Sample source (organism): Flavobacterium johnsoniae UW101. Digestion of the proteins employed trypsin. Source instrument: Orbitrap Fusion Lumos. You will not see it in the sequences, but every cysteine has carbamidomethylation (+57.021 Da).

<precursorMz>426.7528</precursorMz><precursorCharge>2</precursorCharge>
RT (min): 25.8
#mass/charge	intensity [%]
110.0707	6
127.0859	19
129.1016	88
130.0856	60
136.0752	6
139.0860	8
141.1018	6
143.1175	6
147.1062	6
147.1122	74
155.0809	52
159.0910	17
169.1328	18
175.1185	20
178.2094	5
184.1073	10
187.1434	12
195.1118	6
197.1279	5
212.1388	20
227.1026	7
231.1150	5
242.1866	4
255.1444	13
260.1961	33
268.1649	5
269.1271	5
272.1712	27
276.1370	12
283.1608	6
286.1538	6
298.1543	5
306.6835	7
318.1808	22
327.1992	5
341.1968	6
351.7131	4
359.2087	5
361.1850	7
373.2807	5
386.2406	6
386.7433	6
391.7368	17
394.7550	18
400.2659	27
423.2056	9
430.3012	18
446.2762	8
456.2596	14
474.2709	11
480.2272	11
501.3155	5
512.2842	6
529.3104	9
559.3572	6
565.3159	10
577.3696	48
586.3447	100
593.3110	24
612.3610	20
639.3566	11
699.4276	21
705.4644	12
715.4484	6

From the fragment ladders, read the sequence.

With m/z 426.7528 and charge 2+, the precursor has a neutral mass of 851.491 Da.

The y ions, taken from the C-terminus, build up from water plus a proton (19.018):
y1 147.1122: +128.0944 = K
y2 260.1961: +113.0839 = L/I
y3 373.2807: +113.0846 = L/I
y4 430.3012: +57.0205 = G
y5 577.3696: +147.0684 = F
y6 705.4644: +128.0948 = K
From the end of the y ladder to the whole peptide (MH+): 147.03 = M(+15.99)

b ions, from the N-terminus, starting at a proton (1.007):
b2 276.1370: +275.1297 = a gap consistent with F + Q, or K + M(+15.99)
b3 423.2056: +147.0686 = F
b4 480.2272: +57.0216 = G
b5 593.3110: +113.0838 = L/I
Remaining mass between the last b ion and MH+ - H2O: 241.18 = a gap consistent with K + L/I

The matching sequence is M[Oxidation]KFGIIK, which has a calculated mass of 851.494 Da. Caveat: nothing in these steps tells L from I.

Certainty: confident
Fragment ions: y(1)-H2O (129.1016), y(1)-NH3 (130.0856), y(1) (147.1122), b(2)-CH4SO (212.1388), y(2)-H2O (242.1866), y(2) (260.1961), b(2) (276.1370), internal FGI (318.1808), b(3)-CH4SO (359.2087), y(3) (373.2807), p-CH4SO++ (394.7550), b(3) (423.2056), y(4) (430.3012), internal KFGI (446.2762), b(4) (480.2272), b(5)-CH4SO (529.3104), a(5) (565.3159), y(5) (577.3696), b(5) (593.3110), y(6) (705.4644)